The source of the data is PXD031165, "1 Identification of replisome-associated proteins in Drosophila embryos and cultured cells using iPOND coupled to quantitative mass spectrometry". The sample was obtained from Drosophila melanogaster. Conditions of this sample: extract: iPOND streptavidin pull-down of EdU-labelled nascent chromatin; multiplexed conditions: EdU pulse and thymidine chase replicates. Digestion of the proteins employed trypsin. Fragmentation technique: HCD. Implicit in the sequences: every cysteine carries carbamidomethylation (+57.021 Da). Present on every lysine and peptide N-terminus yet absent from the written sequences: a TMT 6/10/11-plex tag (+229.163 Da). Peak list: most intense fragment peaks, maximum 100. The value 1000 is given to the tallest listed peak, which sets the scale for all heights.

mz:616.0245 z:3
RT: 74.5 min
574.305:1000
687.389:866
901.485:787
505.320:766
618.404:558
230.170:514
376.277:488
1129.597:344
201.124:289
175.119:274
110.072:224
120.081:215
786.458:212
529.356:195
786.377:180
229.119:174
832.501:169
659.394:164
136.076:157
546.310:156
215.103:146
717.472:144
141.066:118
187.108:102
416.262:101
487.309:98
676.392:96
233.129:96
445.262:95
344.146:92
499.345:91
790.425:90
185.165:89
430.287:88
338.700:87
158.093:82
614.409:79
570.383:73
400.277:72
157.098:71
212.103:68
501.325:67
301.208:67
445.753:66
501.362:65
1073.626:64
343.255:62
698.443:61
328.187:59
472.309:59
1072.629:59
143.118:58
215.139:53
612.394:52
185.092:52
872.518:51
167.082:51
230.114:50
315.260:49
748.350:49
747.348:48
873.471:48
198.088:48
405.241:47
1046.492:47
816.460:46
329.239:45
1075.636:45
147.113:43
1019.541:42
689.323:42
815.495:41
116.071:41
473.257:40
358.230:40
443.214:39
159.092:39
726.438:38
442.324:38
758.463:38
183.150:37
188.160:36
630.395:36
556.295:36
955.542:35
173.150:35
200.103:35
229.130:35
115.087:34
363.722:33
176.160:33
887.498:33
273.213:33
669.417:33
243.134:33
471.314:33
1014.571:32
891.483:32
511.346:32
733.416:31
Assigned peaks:
187.11,internal VD-CO
201.12,internal DI-CO
215.10,internal VD
215.14,internal EI-CO
229.12,internal DI
230.17,tag ion
243.13,internal EI
273.21,a(1)
301.21,b(1)
328.19,internal IVD
344.15,internal DID
358.23,b(2)
376.28,y(1)
443.21,internal VDID
445.26,b(3)
487.31,y(2)-H2O
505.32,y(2)
546.31,a(4)
556.30,b(4)-H2O
574.31,b(4)
618.40,y(3)
659.39,a(5)
687.39,b(5)
717.47,y(4)
758.46,a(6)
786.46,b(6)
832.50,y(5)
901.49,b(7)
1014.57,b(8)
1129.60,b(9)
Peptide call: AGSEIVDIDVIEK
How sure: very high, 99%
Formula: C76[13C]8H142N16[15N]2O27
Share of listed intensity explained: 62%
Bond coverage: 12 of 12
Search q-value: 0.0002
Protein match: Filamin-A (cher, Q9VEN1)
Protein's organism: Drosophila melanogaster